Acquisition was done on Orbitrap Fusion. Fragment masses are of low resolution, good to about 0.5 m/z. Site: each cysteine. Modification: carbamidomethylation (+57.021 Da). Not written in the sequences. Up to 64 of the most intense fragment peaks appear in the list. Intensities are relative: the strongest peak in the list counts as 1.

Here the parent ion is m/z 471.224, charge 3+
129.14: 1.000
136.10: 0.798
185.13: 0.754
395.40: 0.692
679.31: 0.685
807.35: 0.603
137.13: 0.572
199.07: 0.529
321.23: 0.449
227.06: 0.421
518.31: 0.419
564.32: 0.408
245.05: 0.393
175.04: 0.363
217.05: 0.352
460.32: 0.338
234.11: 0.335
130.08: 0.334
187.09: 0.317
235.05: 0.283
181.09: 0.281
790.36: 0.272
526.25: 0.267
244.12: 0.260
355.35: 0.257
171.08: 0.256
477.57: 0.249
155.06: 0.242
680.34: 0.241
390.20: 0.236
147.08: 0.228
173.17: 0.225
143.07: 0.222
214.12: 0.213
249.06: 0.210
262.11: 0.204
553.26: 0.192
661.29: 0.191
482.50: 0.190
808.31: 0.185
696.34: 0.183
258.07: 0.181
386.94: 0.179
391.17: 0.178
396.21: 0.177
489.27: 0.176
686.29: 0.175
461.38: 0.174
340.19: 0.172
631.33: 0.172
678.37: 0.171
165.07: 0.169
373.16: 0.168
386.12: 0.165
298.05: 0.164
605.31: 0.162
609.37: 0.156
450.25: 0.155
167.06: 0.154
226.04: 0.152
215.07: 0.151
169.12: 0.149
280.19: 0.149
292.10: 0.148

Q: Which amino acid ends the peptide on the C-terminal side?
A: R = arginine.

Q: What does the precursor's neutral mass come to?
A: The calculation (m/z − 1.00728) × 3 returns 1410.650 Da.

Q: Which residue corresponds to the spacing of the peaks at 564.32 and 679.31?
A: gap=114.99; residue=aspartate (D); residue mass=115.03

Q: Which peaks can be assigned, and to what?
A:
y1-H2O 167.06
y1 185.13
a2 217.05
b2-H2O or y5+++ 227.06
b2 245.05
y2 321.23
y5++ 340.19
y3 450.25
y4 564.32
b5 or b10-H2O++ 605.31
y5 679.31
y5 13C 680.34
y6 807.35
y6 13C 808.31

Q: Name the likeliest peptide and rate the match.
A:
  EDVNFQDNEK(+8.01)R(+10.01) (very strong)

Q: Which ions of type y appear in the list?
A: y1, y2, y3, y4, y5 and y6.

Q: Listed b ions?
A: b2.